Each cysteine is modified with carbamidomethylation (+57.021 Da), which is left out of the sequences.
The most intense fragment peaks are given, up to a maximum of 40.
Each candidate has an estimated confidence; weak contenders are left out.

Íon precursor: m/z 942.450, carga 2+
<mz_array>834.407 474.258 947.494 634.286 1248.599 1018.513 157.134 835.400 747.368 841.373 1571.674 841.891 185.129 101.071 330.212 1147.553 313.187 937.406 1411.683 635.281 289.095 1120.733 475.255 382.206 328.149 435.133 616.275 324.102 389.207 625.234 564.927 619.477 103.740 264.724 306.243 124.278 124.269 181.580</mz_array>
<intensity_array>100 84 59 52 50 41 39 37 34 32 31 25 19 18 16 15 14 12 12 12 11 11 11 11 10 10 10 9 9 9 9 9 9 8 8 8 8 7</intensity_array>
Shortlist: {"AIQCYTEAISLCPTEK": "very strong, 99%"}
Chemical formula: C80H130N20O28S2
Matched intensity: 71%
Source protein: Mitochondrial import receptor subunit TOM70 (TOMM70, O94826)
Residues: 133-148
Organism: Homo sapiens
Measured neutral mass: 1882.885 Da
Peak annotations: 474.258 (y4), 634.286 (y5), 747.368 (y6), 834.407 (y7), 947.494 (y8), 1018.513 (y9), 1147.553 (y10), 1248.599 (y11), 1411.683 (y12), 185.129 (b2), 313.187 (b3), 937.406 (b8), 616.275 (y5-H2O), 841.373 (y14-H2O²⁺), 157.134 (a2), 289.095 (int. QC), 324.102 (int. CY), 328.149 (int. PTE), 101.071 (imm(Q))

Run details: The sample derives from Homo sapiens. Sample conditions: material: colorectal tissue, microdissected cells (FFPE); clinical group: normal mucosa. Fragmentation mode: HCD.